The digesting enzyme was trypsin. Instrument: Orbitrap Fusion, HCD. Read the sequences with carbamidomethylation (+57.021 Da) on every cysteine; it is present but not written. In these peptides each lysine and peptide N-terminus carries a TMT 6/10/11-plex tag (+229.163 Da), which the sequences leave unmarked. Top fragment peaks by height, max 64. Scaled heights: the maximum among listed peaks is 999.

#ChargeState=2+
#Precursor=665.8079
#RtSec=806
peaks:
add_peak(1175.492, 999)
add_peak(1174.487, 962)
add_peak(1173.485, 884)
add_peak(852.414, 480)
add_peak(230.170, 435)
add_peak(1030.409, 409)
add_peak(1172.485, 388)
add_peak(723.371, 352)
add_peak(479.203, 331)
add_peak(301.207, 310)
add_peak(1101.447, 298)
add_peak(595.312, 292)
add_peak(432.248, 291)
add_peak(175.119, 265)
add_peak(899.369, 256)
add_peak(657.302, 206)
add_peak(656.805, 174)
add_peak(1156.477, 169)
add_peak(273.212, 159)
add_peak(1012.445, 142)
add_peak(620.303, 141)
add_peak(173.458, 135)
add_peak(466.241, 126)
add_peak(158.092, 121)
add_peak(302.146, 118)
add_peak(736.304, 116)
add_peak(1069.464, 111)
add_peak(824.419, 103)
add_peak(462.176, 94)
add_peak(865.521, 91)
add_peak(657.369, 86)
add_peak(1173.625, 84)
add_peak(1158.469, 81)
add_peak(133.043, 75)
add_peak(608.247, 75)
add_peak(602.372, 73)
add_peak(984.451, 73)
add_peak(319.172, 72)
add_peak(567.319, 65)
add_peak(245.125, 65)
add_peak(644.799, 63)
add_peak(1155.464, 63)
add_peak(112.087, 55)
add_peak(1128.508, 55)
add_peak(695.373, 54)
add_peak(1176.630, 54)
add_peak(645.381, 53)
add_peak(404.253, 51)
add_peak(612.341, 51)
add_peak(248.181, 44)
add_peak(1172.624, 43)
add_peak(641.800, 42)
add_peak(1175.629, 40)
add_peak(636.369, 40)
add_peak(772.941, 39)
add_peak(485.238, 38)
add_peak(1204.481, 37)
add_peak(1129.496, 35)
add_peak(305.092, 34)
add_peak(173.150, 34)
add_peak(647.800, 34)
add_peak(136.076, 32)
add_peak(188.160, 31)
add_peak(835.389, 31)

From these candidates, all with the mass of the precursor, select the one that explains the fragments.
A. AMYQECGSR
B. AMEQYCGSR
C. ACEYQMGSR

AMYQECGSR, choice A. b and y ions matched in the spectrum: 14 for A, 11 for B and 7 for C.

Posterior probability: 99%
Assigned peaks:
175.12	y1
319.17	y3
479.20	y4
608.25	y5
736.30	y6
899.37	y7
1030.41	y8
301.21	b1
432.25	b2
595.31	b3
723.37	b4
852.41	b5
1012.45	b6
1069.46	b7
158.09	y1-NH3
245.13	y2-NH3
302.15	y3-NH3
462.18	y4-NH3
835.39	b5-NH3
273.21	a1
404.25	a2
567.32	a3
695.37	a4
824.42	a5
984.45	a6
656.81	precursor-H2O++
305.09	internal CGS
112.09	R-NH3 immonium
133.04	C(cam) immonium
136.08	Y immonium
230.17	tag ion
657.30	precursor-H2O++ 13C